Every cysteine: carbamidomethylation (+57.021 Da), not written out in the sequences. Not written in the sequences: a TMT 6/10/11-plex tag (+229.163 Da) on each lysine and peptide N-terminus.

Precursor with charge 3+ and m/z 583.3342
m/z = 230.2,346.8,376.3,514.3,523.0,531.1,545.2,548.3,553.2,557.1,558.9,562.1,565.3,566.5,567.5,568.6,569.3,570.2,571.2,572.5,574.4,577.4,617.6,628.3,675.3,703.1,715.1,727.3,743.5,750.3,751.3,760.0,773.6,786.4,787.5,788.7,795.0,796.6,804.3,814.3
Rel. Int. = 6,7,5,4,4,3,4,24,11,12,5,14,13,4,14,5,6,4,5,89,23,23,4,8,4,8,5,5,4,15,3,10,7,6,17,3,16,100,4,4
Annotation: 346.8 = y3 2+ | 514.3 = b3 | 577.4 = parent-H2O 3+ | 628.3 = b4 | 703.1 = y10 2+ | 727.3 = b5 | 787.5 = b10 2+ | 796.6 = b6-H2O | 814.3 = b6
Hits:
- NGLNVSIECKR (confidence 99%)
Chemical formula: C68[13C]8H132N20[15N]2O22S
Intensity explained: 35%
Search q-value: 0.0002
From protein: N-alpha-acetyltransferase 40 (NAA40, Q86UY6)
Neutral mass: 1746.981 Da

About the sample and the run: The analysed material came from Homo sapiens. Sample conditions: run type: fraction series; material: hiPSC-derived pancreatic endocrine cells and adult pancreatic islets (mixed in TMT pool); extract: basic pH reversed-phase peptide fraction. The proteins were cleaved with trypsin. Peptides were fragmented with CID and the spectra were recorded on Orbitrap Fusion. MS2 resolution: low (0.5 m/z tolerance).